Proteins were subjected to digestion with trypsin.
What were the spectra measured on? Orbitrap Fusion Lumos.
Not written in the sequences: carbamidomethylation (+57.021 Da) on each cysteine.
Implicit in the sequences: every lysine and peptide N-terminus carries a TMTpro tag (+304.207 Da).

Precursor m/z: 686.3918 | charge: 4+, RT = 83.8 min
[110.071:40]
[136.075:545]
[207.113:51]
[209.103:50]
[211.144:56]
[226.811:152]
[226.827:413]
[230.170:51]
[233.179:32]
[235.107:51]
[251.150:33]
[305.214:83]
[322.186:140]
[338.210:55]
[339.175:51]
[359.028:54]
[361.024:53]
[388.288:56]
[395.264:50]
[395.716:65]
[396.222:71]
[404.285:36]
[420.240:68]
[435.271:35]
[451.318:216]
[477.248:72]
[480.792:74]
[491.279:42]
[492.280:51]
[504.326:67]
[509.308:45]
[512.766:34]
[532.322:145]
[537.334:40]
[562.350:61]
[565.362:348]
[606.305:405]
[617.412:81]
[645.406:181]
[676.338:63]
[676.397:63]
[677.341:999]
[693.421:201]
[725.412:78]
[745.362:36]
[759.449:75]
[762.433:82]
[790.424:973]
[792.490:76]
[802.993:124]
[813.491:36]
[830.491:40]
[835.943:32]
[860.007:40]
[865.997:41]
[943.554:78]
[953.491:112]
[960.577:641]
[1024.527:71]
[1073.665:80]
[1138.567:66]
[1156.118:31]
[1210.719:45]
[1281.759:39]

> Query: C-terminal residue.
That is lysine (K).

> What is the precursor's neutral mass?
By the relation M = (m/z − 1.00728) × 4, M is 2741.538 Da.

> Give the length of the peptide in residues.
Residue count: 20.

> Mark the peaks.
m/z 677.341: b4+
m/z 790.424: b5+
m/z 960.577: y6+
m/z 136.075: imm Y
m/z 606.305: b3+
m/z 565.362: y2+
m/z 451.318: y1+
m/z 693.421: y3+
m/z 645.406: int PLLAHL
m/z 532.322: int PLLAH
m/z 322.186: int LAH
m/z 802.993: y12++
m/z 953.491: b6+
m/z 305.214: tag ion
m/z 762.433: a5+
m/z 1073.665: y7+
m/z 943.554: y6-NH3+
m/z 792.490: y4+
m/z 480.792: y6++
m/z 1024.527: b7+
m/z 396.222: int ANPL
m/z 420.240: b1+
m/z 1138.567: b8+
m/z 676.397: y3-NH3+
m/z 211.144: int PL
m/z 207.113: int YA-CO
m/z 235.107: int YA
m/z 395.264: int PLLA
m/z 209.103: int AH
m/z 1210.719: y8+
m/z 491.279: b2+
m/z 110.071: imm H
m/z 537.334: y7++
m/z 860.007: y13++
m/z 1281.759: y9+
m/z 435.271: int LLAH
m/z 251.150: int HL

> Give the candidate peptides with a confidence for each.
DADAIYANPLLAHLPAVQNK
Assignment confidence: 99%
Other candidates: -

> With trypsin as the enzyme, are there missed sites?
Count: 0.

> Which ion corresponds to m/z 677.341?
At m/z 677.341 the ion is b4+, which denotes the first 4 residues (DADA), charge 1+.

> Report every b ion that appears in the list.
b1, b2, b3, b4, b5, b6, b7 and b8.

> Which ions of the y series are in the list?
y1, y2, y3, y4, y6, y7, y8, y9, y12 and y13.